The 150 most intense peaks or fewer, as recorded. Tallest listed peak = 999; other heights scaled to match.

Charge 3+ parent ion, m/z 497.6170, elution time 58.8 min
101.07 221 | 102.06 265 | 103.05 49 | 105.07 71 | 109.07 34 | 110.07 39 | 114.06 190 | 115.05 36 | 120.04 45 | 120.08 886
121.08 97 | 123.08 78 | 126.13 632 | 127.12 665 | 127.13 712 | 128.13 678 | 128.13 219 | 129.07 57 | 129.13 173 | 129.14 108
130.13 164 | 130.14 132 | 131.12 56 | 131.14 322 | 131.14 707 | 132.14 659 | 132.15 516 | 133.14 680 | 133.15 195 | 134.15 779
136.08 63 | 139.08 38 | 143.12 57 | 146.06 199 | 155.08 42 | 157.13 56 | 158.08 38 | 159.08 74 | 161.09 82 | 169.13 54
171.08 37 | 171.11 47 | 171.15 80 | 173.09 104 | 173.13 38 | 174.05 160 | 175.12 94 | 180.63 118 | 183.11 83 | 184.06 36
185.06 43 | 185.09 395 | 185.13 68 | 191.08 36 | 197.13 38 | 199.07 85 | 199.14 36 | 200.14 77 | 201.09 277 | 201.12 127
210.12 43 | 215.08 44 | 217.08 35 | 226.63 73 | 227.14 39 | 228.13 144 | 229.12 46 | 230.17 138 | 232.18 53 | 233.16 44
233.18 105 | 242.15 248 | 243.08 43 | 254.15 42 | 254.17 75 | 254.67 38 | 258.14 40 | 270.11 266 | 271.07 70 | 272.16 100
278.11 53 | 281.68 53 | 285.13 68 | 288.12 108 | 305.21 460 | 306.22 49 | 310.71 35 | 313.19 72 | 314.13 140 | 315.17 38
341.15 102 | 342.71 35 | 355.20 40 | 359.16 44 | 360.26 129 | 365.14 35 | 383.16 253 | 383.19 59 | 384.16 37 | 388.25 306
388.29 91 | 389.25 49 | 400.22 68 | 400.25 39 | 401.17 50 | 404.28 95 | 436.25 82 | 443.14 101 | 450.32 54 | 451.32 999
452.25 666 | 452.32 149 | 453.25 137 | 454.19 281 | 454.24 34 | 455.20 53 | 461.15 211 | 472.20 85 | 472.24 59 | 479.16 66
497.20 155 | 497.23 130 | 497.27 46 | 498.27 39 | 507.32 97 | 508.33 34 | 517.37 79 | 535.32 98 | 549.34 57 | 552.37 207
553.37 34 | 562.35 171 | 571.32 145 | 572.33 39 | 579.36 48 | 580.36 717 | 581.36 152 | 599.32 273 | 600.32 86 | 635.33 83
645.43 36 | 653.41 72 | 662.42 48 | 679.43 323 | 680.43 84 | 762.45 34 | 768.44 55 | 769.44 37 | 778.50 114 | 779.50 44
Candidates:
* [+42.0106]-AAESALQVVEK[+304.2071] (near certain, 99%)
Formula: C59[13C]7H112N14[15N]2O22 | Theoretical neutral mass: 1489.8313 Da | Matched intensity: 59% | Bonds covered: 9 of 10 | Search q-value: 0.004 | Source protein: Elongin-A (ELOA, Q14241) | Species: Homo sapiens | Measured neutral mass: 1489.829 Da | Residues whose order the peaks leave open: L6-Q7
Marked peaks: 451.32 = y1, 134.15 = reporter ion, 580.36 = y2, 127.13 = reporter ion, 131.14 = reporter ion, 133.14 = reporter ion, 128.13 = reporter ion, 127.12 = reporter ion, 132.14 = reporter ion, 126.13 = reporter ion, 132.15 = reporter ion, 305.21 = cleaved tag, 185.09 = b2, 679.43 = y3, 131.14 = reporter ion, 454.19 = b5-H2O, 270.11 = internal AES-H2O, 102.06 = E immonium, 383.16 = b4-H2O, 101.07 = Q immonium, 128.13 = reporter ion, 133.15 = reporter ion, 114.06 = b1, 129.13 = reporter ion, 562.35 = y2-H2O, 130.13 = reporter ion, 581.36 = y2 M+1, 452.32 = y1 M+1, 314.13 = b3, 130.14 = reporter ion, 778.50 = y4, 129.14 = reporter ion, 288.12 = internal AES, 272.16 = internal SAL, 472.20 = b5, 680.43 = y3 M+1, 436.25 = y9 3+, 313.19 = internal ALQ, 400.22 = internal SALQ, 455.20 = b5-H2O M+1, 281.68 = y2-H2O 2+, 401.17 = b4, 306.22 = cleaved tag M+1, 779.50 = y4 M+1, 359.16 = internal AESA, 254.15 = internal SAL-H2O, 384.16 = b4-H2O M+1

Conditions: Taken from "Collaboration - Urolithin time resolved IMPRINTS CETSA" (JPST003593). Sample origin: Homo sapiens. Experimental condition: strain: HEK293; material: cells; fraction: 2. Protein cleavage by trypsin. Mass spectrometer Q Exactive, fragmentation HCD.